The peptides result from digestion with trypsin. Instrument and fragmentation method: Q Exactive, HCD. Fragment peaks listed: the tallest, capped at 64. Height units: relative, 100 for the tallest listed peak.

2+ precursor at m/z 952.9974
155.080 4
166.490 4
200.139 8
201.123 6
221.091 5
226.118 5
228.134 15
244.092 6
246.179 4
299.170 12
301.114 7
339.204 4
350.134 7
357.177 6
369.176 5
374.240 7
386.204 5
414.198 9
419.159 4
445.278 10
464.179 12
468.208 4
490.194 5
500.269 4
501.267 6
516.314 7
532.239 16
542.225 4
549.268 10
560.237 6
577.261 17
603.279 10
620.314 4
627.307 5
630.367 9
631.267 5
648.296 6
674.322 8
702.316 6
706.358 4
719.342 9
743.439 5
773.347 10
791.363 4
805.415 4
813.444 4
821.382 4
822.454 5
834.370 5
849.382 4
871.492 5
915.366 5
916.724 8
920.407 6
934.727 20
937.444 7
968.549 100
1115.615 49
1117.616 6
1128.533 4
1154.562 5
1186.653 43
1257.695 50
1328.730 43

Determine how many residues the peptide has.
It has 19 residues.

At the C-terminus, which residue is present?
Lysine [K].

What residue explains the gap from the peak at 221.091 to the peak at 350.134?
Delta = 129.043; match: glutamate (E) (residue mass 129.043).

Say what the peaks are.
y2 +VK at 246.179, y4 +GA at 374.240, y5 +A at 445.278, y6 +A at 516.314, y8 +LN at 743.439, y9 +Q at 871.492, y10 +P at 968.549, y11 +F at 1115.615, y12 +A at 1186.653, y13 +A at 1257.695, y14 +A at 1328.730, b2 +YG at 221.091, b3 +E at 350.134, b4 +N at 464.179, b5 +L at 577.261, b6 +A at 648.296, b7 +A at 719.342, b9 +AF at 937.444, b5-NH3 at 560.237, b6-NH3 at 631.267, b7-NH3 at 702.316, b8-NH3 at 773.347, b9-NH3 at 920.407, a5 at 549.268, NL-CO internal at 200.139, PQ internal at 226.118, NL internal at 228.134, EN internal at 244.092, NLA internal at 299.170, GEN internal at 301.114, PQL internal at 339.204, ENL internal at 357.177, GENL internal at 414.198

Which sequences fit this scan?
  YGENLAAAFPQLNAAGAVK: high